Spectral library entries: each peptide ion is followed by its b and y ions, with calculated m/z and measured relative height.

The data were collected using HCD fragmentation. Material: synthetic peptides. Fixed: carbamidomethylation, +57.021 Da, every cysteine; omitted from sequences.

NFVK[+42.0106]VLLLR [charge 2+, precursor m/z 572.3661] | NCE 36
"175.12","19" (y1+) | "262.12","30" (b2+) | "288.20","8" (y2+) | "361.19","20" (b3+) |
"392.28","4" (y6++) | "401.29","15" (y3+) | "441.81","3" (y7++) | "514.37","33" (y4+) |
"531.29","3" (b4+) | "613.44","57" (y5+) | "630.36","2" (b5+) | "783.55","100" (y6+) |
"882.61","75" (y7+)

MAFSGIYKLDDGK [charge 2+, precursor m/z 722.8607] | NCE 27
"147.11","6" (y1+) | "203.08","44" (b2+) | "204.13","44" (y2+) | "319.16","25" (y3+) |
"350.15","19" (b3+) | "434.19","6" (y4+) | "437.19","12" (b4+) | "547.27","19" (y5+) |
"548.29","25" (y10++) | "607.29","12" (b6+) | "621.82","100" (y11++) | "657.34","38" (y12++) |
"675.37","12" (y6+) | "838.43","50" (y7+) | "951.51","12" (y8+) | "1008.54","50" (y9+) |
"1095.57","56" (y10+) | "1126.56","19" (b10+) | "1241.59","31" (b11+) | "1242.64","44" (y11+) |
"1313.67","12" (y12+)

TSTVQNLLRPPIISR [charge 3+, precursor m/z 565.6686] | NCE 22
"189.09","26" (b2+) | "290.13","4" (b3+) | "341.72","5" (y6++) | "389.20","5" (b4+) |
"419.77","13" (y7++) | "476.31","16" (y8++) | "507.29","14" (b9++) | "517.26","2" (b5+) |
"532.85","7" (y9++) | "585.37","2" (y5+) | "589.87","24" (y10++) | "653.90","71" (y11++) |
"682.42","16" (y6+) | "703.44","41" (y12++) | "744.39","1" (b7+) | "753.96","100" (y13++) |
"797.48","14" (y14++)

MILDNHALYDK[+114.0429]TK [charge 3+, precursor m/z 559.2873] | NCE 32
"147.11","11" (y1+) | "245.13","34" (b2+) | "248.16","16" (y2+) | "362.68","2" (b6++) |
"398.19","2" (b7++) | "490.30","25" (y3+) | "545.29","25" (y8++) | "602.31","26" (y9++) |
"605.33","20" (y4+) | "659.82","25" (y10++) | "716.36","100" (y11++) | "768.39","32" (y5+) |
"772.91","29" (y12++) | "795.38","1" (b7+) | "881.47","41" (y6+) | "952.51","35" (y7+) |
"1089.57","5" (y8+) | "1203.61","1" (y9+) | "1318.64","2" (y10+)

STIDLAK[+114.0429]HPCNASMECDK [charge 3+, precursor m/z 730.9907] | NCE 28
"147.11","6" (y1+) | "189.09","19" (b2+) | "262.14","2" (y2+) | "417.20","12" (b4+) |
"422.17","7" (y3+) | "530.28","1" (b5+) | "551.21","4" (y4+) | "606.23","22" (y10++) |
"674.76","13" (y11++) | "682.25","3" (y5+) | "769.29","5" (y6+) | "795.83","23" (y12++) |
"831.35","42" (y13++) | "840.32","3" (y7+) | "887.89","39" (y14++) | "945.40","100" (y15++) |
"954.37","5" (y8+) | "980.52","8" (b8+) | "1001.94","45" (y16++) | "1052.47","2" (y17++) |
"1114.40","3" (y9+) | "1211.45","27" (y10+) | "1348.51","6" (y11+)